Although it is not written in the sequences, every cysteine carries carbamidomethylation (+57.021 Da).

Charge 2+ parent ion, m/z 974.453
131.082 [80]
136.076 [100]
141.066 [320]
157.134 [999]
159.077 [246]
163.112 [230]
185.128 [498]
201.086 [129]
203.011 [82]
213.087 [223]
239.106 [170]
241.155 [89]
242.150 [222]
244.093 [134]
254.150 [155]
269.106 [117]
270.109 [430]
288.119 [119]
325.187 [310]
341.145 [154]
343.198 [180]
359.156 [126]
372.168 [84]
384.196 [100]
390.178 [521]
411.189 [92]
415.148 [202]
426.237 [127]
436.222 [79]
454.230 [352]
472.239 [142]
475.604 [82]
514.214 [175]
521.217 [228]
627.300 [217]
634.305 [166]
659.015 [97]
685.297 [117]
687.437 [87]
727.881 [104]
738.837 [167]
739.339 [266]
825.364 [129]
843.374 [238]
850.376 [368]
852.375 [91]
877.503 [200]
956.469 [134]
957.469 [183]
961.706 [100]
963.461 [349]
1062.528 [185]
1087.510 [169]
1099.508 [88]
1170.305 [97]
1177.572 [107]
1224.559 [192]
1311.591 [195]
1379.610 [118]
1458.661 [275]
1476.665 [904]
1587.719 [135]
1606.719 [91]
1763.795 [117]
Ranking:
1. AIGTEPDSDVLSEIMHSF - 99%
Intensity explained: 65%
Cleavages seen: 11 of 17
Organism: Homo sapiens
Residues the ladder does not order: A1-I2, D7-D9, S12-E13, H16-F18
Fragment assignments:
131.082 [80] [int. GT-CO]
136.076 [100] [n/a]
141.066 [320] [int. GT-H2O]
157.134 [999] [a2]
159.077 [246] [int. GT]
163.112 [230] [n/a]
185.128 [498] [b2]
201.086 [129] [n/a]
203.011 [82] [n/a]
213.087 [223] [int. PD]
239.106 [170] [n/a]
241.155 [89] [n/a]
242.150 [222] [b3]
244.093 [134] [n/a]
254.150 [155] [n/a]
269.106 [117] [int. MH]
270.109 [430] [int. GTE-H2O]
288.119 [119] [int. GTE]
325.187 [310] [b4-H2O]
341.145 [154] [n/a]
343.198 [180] [b4]
359.156 [126] [n/a]
372.168 [84] [y3-H2O]
384.196 [100] [n/a]
390.178 [521] [y3]
411.189 [92] [n/a]
415.148 [202] [int. PDSD]
426.237 [127] [n/a]
436.222 [79] [n/a]
454.230 [352] [b5-H2O]
472.239 [142] [b5]
475.604 [82] [n/a]
514.214 [175] [int. PDSDV]
521.217 [228] [y4]
627.300 [217] [int. PDSDVL]
634.305 [166] [y5]
659.015 [97] [n/a]
685.297 [117] [n/a]
687.437 [87] [n/a]
727.881 [104] [n/a]
738.837 [167] [y13++]
739.339 [266] [y13++ 13C]
825.364 [129] [n/a]
843.374 [238] [n/a]
850.376 [368] [y7]
852.375 [91] [n/a]
877.503 [200] [n/a]
956.469 [134] [n/a]
957.469 [183] [n/a]
961.706 [100] [n/a]
963.461 [349] [y8]
1062.528 [185] [y9]
1087.510 [169] [n/a]
1099.508 [88] [n/a]
1170.305 [97] [n/a]
1177.572 [107] [n/a]
1224.559 [192] [n/a]
1311.591 [195] [n/a]
1379.610 [118] [y12]
1458.661 [275] [y13-H2O]
1476.665 [904] [y13]
1587.719 [135] [n/a]
1606.719 [91] [n/a]
1763.795 [117] [n/a]

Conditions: Species of origin: Homo sapiens. Sample details: strain: SMS-CTR; material: rhabdomyosarcoma cell line; genotype: HRAS Q61K mutant; extract: multiplexed kinase inhibitor bead enrichment. Cleavage enzyme: trypsin. Mass spectrometer: Q Exactive HF. Fragmentation method: HCD.